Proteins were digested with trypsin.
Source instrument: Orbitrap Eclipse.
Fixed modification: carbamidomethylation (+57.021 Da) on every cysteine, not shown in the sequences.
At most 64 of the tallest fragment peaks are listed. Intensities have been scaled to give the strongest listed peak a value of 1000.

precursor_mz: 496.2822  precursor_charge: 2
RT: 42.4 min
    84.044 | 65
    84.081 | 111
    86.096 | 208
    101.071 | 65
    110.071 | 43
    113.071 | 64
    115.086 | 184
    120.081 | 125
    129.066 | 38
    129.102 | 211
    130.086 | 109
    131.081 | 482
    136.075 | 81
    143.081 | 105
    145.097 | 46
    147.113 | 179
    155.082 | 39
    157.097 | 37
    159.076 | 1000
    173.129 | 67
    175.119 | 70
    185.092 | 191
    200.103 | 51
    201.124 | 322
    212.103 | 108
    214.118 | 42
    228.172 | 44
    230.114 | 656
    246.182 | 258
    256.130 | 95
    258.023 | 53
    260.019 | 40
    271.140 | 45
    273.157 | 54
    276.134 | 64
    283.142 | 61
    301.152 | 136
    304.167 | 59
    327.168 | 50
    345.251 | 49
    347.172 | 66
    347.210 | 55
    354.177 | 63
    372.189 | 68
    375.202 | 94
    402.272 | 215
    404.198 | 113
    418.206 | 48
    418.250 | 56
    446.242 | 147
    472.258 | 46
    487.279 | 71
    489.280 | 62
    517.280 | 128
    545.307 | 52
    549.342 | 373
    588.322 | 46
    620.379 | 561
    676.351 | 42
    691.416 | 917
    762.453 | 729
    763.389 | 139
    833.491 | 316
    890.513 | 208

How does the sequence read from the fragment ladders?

Precursor m/z 496.2822 at 2+ works out to 990.550 Da neutral mass.

y series from the C-terminal end, starting value H2O + H+ (19.018):
y1 147.113: +128.095 = K
y2 246.182: +99.069 = V
y3 345.251: +99.069 = V
y4 402.272: +57.021 = G
y5 549.342: +147.070 = F
y6 620.379: +71.037 = A
y7 691.416: +71.037 = A
y8 762.453: +71.037 = A
y9 833.491: +71.038 = A
y10 890.513: +57.022 = G
Remainder from the last y ion to MH+: 101.04 = T

The b-ion series, read from the N-terminus, with a start of 1.007 (one proton):
b2 159.076: +158.069 = a gap (could be A + S, or G + T, in either order)
b3 230.114: +71.038 = A
b4 301.152: +71.038 = A
b5 372.189: +71.037 = A

We match the spectrum to TGAAAAFGVVK, calculated mass 990.550 Da.

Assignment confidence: 99%
What each peak is: immonium K-NH3 = 84.08 | internal-GA-CO = 101.07 | internal-AA-CO = 115.09 | immonium F = 120.08 | internal-GA = 129.07 | y1-H2O = 129.10 | y1-NH3 = 130.09 | a2 = 131.08 | internal-AA = 143.08 | y1 = 147.11 | internal-GV = 157.10 | b2 = 159.08 | internal-GAA = 200.10 | b3-H2O = 212.10 | internal-AAA = 214.12 | y2-H2O = 228.17 | b3 = 230.11 | y2 = 246.18 | internal-GAAA = 271.14 | a4 = 273.16 | internal-AFG = 276.13 | b4-H2O = 283.14 | b4 = 301.15 | internal-FGV = 304.17 | y3 = 345.25 | internal-AAFG = 347.17 | b5-H2O = 354.18 | b5 = 372.19 | internal-AFGV = 375.20 | y4 = 402.27 | prec-H2O++ = 487.28 | y5 = 549.34 | y6 = 620.38 | y7 = 691.42 | y8 = 762.45 | y9 = 833.49 | y10 = 890.51